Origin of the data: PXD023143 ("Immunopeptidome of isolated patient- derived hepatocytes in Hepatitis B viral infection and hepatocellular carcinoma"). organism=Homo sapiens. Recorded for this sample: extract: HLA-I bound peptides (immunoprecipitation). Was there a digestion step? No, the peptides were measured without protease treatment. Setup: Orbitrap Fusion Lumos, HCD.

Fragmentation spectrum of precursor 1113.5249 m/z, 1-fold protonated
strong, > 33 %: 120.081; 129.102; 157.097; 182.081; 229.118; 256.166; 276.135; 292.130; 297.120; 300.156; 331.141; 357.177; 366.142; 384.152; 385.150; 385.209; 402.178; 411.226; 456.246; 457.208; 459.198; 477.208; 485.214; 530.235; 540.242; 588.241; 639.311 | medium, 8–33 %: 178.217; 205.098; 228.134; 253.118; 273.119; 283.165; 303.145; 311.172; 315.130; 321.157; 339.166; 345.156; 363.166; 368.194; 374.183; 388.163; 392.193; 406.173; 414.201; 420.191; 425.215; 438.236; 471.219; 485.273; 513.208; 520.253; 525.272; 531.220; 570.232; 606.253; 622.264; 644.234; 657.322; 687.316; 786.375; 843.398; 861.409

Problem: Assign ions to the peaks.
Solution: 182.081 (y(1)); 253.118 (y(2)); 457.208 (y(4)); 157.097 (b(2)); 256.166 (b(3)); 385.209 (b(4)); 456.246 (b(5)); 657.322 (b(8)); 861.409 (b(10)); 292.130 (y(3)-H2O); 639.311 (b(8)-H2O); 786.375 (b(9)-H2O); 843.398 (b(10)-H2O); 129.102 (a(2)); 273.119 (int(AGGS)); 276.135 (int(FGA)); 300.156 (int(VEA)); 315.130 (int(EAGG)); 357.177 (int(VEAG)); 363.166 (int(SFGA)); 120.081 (immonium F)

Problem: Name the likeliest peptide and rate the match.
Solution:
1) GVVEAGGSFGAY (99%)

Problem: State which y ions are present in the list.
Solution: y1, y2 and y4.